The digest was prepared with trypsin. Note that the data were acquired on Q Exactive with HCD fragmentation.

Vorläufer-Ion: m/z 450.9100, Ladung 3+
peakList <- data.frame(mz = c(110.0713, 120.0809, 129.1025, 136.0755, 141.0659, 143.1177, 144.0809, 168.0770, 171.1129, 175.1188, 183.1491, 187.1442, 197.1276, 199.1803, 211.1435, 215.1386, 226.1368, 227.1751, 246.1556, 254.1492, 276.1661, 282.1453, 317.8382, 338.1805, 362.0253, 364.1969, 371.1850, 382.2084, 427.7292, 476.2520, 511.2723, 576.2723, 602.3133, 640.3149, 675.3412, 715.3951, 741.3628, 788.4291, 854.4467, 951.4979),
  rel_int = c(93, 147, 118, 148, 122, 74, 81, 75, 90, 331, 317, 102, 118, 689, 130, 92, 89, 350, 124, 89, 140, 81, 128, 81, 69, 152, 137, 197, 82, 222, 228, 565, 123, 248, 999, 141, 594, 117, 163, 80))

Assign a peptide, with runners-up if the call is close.
QGLTPLTEQHAR (confident, 99%)

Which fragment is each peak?
110.0713 -> Imm-H | 168.0770 -> b_2-H2O | 175.1188 -> y_1 | 246.1556 -> y_2 | 282.1453 -> b_3-NH3 | 371.1850 -> y_6^2+ | 382.2084 -> b_4-H2O | 427.7292 -> y_7^2+ | 476.2520 -> y_8^2+ | 511.2723 -> y_4 | 640.3149 -> y_5 | 741.3628 -> y_6 | 854.4467 -> y_7 | 951.4979 -> y_8

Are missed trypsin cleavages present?
No site was missed.

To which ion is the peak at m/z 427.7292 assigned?
What appears at m/z 427.7292 is y_7^2+, namely the last 7 residues (LTEQHAR), charge 2+.